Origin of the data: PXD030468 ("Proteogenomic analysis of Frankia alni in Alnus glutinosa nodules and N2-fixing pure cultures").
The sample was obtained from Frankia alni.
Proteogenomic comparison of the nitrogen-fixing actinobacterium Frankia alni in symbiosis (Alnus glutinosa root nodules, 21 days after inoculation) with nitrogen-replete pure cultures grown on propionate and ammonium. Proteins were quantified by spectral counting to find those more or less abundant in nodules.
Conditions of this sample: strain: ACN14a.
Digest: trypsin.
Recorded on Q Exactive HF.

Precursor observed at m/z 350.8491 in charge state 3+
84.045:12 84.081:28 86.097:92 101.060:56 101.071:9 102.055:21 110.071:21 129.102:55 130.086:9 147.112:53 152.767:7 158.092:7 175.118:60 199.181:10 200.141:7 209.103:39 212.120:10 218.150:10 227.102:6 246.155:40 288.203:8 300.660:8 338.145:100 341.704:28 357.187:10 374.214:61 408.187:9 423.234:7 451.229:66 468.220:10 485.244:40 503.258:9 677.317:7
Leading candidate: AHELPEQAR (0.99)
Formula: C44H71N15O15 | Theoretical neutral mass: 1049.5254 Da | Cleavages seen: 7 of 8 | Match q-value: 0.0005
Annotation: E-H2O immonium (84.045) | L/I immonium (86.097) | Q immonium (101.071) | E immonium (102.055) | H immonium (110.071) | y1-NH3 (158.092) | y1 (175.118) | b2 (209.103) | internal PE (227.102) | y2 (246.155) | y5^2 (300.660) | b3 (338.145) | y3-NH3 (357.187) | y3 (374.214) | a4 (423.234) | b4 (451.229) | y4-H2O (485.244) | y4 (503.258) | b6 (677.317)